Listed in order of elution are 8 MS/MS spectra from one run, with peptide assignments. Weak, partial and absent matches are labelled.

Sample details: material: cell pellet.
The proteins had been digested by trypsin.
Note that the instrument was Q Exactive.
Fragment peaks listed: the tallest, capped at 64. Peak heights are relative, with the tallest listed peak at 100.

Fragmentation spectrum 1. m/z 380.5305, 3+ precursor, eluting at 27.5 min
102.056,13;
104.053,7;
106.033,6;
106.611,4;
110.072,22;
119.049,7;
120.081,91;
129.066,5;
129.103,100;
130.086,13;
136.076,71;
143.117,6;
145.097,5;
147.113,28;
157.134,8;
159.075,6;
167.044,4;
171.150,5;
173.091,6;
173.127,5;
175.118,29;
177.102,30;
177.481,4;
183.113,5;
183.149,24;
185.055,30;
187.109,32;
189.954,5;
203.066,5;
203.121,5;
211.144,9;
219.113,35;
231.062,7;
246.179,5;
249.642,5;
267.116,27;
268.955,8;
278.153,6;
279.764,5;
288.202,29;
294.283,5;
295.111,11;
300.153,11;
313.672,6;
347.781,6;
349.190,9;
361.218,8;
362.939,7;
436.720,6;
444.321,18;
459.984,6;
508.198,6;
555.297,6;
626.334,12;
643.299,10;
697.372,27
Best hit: DDPLAAGHSVR via the M+2 peak
Estimated probability: 50%
Lower-ranked matches: DDPIAAGHSVR via the M+2 peak, probability 50%
Leucine and isoleucine cannot be told apart here.
Assigned peaks for the first candidate:
ion	m/z
y(1)	175.118
y(7)	697.372
Imm-H	110.072
y(6)	626.334
y(7)^2+	349.190
y(3)	361.218
b(2)	231.062
y(5)	555.297
y(6)^2+	313.672
y(5)^2+	278.153
y(4)^2+	249.642
a(2)	203.066

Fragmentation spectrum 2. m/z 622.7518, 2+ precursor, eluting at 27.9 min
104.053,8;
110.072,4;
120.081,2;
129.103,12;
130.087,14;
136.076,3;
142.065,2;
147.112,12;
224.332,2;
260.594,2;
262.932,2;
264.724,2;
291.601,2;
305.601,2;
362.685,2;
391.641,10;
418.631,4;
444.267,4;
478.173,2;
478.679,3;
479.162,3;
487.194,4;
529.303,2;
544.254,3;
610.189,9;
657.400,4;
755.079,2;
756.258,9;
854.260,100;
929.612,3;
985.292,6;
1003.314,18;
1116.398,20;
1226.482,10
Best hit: no peptide assigned

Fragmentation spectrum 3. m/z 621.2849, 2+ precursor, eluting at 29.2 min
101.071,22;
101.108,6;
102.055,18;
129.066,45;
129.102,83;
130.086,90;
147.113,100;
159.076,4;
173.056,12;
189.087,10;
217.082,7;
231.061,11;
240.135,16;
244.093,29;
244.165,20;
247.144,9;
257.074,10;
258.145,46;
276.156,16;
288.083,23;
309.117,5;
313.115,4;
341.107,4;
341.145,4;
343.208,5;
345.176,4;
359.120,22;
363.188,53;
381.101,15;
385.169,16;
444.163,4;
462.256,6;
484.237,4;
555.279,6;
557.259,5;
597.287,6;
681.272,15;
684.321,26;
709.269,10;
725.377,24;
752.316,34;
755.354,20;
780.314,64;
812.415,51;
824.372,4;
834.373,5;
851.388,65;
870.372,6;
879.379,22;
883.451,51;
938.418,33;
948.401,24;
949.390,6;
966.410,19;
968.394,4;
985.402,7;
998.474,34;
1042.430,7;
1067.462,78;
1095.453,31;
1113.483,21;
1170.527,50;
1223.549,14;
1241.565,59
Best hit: not identified

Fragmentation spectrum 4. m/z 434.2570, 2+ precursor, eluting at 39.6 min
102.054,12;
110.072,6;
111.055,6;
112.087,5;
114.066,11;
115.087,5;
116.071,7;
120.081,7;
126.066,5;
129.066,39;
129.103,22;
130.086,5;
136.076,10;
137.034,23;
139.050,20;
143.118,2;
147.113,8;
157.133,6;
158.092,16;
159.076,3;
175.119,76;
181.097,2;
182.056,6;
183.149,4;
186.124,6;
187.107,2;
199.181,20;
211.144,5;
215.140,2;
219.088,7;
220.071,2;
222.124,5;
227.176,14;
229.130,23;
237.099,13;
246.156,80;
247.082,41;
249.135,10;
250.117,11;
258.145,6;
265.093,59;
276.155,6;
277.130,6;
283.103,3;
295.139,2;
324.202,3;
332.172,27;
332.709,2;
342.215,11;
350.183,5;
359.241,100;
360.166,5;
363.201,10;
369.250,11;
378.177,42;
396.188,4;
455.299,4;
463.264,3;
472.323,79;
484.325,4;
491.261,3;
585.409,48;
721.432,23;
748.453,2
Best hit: EH(+15.99)LLLAR
Estimated probability: 35%
Lower-ranked matches: EH(+15.99)ILLAR, probability 35%
Leucine and isoleucine cannot be told apart here.
Assigned peaks for the first candidate:
ion	m/z
y(3)	359.241
y(2)	246.156
y(4)	472.323
y(1)	175.119
b(2)-18	265.093
y(5)	585.409
b(3)-18	378.177
y(2)-17	229.130
y(6)-17	721.432
internal-LL-28	199.181
y(1)-17	158.092
internal-LL	227.176
a(1)	102.054
y(3)-17	342.215
Imm-H	110.072
Imm-R-17	112.087
y(4)-17	455.299
b(3)	396.188
b(4)-18	491.261
b(2)	283.103

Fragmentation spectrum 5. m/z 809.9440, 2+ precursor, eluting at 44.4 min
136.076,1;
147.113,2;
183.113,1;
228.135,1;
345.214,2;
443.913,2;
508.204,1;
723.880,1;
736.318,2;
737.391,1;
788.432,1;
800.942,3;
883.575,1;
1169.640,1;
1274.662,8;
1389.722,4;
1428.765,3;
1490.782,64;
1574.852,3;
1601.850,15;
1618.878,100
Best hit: LNEEVEIVGIRPTK + a sodium ion in place of a proton (+21.982 Da) (site open)
Estimated probability: 40%
Assigned peaks:
ion	m/z
p	1618.878
b(11)	1274.662
p-18^2+	800.942
y(3)	345.214
b(6)	736.318
y(1)	147.113
y(8)	883.575
b(4)	508.204
b(2)	228.135

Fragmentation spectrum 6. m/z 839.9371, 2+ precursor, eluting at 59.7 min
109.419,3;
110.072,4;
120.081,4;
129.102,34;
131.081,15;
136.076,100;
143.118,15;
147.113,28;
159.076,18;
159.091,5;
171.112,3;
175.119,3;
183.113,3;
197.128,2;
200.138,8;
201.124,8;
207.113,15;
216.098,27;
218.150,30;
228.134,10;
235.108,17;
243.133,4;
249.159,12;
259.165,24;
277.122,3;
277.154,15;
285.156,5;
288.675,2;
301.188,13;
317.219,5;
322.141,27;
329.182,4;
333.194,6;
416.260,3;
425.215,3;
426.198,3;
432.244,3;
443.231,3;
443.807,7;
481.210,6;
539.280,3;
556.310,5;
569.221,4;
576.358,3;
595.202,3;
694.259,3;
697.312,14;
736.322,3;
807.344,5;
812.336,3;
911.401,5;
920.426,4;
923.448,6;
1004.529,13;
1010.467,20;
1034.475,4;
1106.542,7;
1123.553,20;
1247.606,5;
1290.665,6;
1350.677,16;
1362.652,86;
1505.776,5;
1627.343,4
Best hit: SAGINLIVVDAGDDVAK with a sodium ion in place of a proton (+21.982 Da); the site is not settled
Estimated probability: 90%
Assigned peaks:
ion	m/z
b(14)	1362.652
y(1)-18	129.102
y(2)	218.150
y(1)	147.113
b(3)	216.098
y(10)	1010.467
y(11)	1123.553
b(2)	159.076
y(13)	1350.677
a(2)	131.081
internal-GI-28	143.118
y(7)	697.312
a(4)	301.188
internal-IN	228.134
y(2)-18	200.138
y(2)-17	201.124
y(11)-17	1106.542
b(13)	1247.606
y(3)	317.219
internal-GIN	285.156
y(9)	911.401
b(6)	556.310
b(4)	329.182
b(5)-17	426.198
y(8)	812.336
b(6)-17	539.280
b(5)	443.231
internal-GI	171.112
b(5)-18	425.215
y(4)	432.244

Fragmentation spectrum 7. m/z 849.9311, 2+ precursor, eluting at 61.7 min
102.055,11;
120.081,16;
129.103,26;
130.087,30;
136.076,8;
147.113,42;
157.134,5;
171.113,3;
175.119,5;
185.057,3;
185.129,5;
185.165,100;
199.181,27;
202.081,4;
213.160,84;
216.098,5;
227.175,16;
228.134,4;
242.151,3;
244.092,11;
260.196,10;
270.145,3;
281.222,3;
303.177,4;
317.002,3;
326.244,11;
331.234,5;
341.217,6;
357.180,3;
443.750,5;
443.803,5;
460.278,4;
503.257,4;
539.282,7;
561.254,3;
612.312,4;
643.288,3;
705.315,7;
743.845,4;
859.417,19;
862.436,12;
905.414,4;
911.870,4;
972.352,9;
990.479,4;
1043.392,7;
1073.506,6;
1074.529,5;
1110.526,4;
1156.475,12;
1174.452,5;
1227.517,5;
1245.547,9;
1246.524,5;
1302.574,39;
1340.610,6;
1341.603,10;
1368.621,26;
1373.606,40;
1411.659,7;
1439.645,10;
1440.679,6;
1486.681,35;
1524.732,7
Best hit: VIIAGGDVDTFEEAIK plus a sodium ion in place of a proton (+21.982 Da), site not determined
Estimated probability: 90%
Assigned peaks:
ion	m/z
a(2)	185.165
b(2)	213.160
y(1)	147.113
y(13)	1373.606
y(12)	1302.574
y(14)	1486.681
y(1)-17	130.087
internal-II-28	199.181
y(1)-18	129.103
b(13)	1368.621
internal-II	227.175
Imm-F	120.081
b(9)	862.436
b(3)	326.244
Imm-E	102.055
y(2)	260.196
b(14)	1439.645
y(11)	1245.547
a(14)	1411.659
y(9)	1073.506
internal-IA-28	157.134
y(3)	331.234
internal-IA	185.129
y(4)	460.278
b(11)	1110.526
y(14)^2+	743.845
y(12)-17^2+	643.288

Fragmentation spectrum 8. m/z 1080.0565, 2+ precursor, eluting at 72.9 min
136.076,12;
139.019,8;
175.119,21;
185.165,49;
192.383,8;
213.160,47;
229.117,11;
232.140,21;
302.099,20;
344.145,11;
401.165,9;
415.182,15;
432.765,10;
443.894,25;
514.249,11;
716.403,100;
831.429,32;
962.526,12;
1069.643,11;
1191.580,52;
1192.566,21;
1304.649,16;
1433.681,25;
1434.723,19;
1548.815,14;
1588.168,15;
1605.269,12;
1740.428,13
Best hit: LVADDLVEISC(+57.02)LN(+0.98)GNSLIGR
Estimated probability: 90%
Assigned peaks:
ion	m/z
y(7)	716.403
y(11)	1191.580
a(2)	185.165
b(2)	213.160
y(8)	831.429
y(2)	232.140
y(1)	175.119
internal-ADD	302.099
y(12)	1304.649
internal-ADDL	415.182
b(5)	514.249
internal-DDL	344.145
internal-DL	229.117
internal-VADD	401.165